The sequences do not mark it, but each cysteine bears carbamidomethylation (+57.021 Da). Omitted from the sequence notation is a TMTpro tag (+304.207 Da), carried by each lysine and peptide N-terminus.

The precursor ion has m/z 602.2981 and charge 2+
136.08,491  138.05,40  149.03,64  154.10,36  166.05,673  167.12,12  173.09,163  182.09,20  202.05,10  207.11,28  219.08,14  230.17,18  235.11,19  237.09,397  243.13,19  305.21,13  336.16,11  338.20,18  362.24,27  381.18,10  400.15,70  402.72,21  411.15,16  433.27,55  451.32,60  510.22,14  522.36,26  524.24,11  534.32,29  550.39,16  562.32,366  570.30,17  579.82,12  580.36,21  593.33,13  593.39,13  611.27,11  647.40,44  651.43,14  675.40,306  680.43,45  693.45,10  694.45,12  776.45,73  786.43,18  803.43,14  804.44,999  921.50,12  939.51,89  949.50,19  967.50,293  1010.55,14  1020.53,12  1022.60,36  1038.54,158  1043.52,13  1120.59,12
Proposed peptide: GAEIEYAM[Oxidation]
Probability correct: 99%
Modifications: oxidation on M8; Share of listed intensity explained: 88%; Backbone bonds with an ion: 7 of 7; Organism: Mus musculus; Specificity: one end was not made by the enzyme
Fragment matches: Imm-Y (136.08) | y1+ (166.05) | y2-CH4SO+ (173.09) | internal YA-CO (207.11) | y2-H2O+ (219.08) | internal YA (235.11) | y2+ (237.09) | internal EI (243.13) | cleaved tag (305.21) | y3-CH4SO+ (336.16) | b1+ (362.24) | y3+ (400.15) | b2+ (433.27) | a3+ (534.32) | b3+ (562.32) | p-CH4SO++ (570.30) | a4+ (647.40) | b4+ (675.40) | a5+ (776.45) | b5-H2O+ (786.43) | b5+ (804.44) | a6+ (939.51) | b6-H2O+ (949.50) | b6+ (967.50) | a7+ (1010.55) | b7-H2O+ (1020.53) | b7+ (1038.54)

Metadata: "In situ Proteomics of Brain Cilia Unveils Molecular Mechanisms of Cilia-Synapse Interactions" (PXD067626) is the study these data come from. Species: Mus musculus. The sample: extract: streptavidin-enriched biotinylated proteins; fraction: fraction 1. The protein sample was treated with trypsin for digestion. Fragmented by HCD.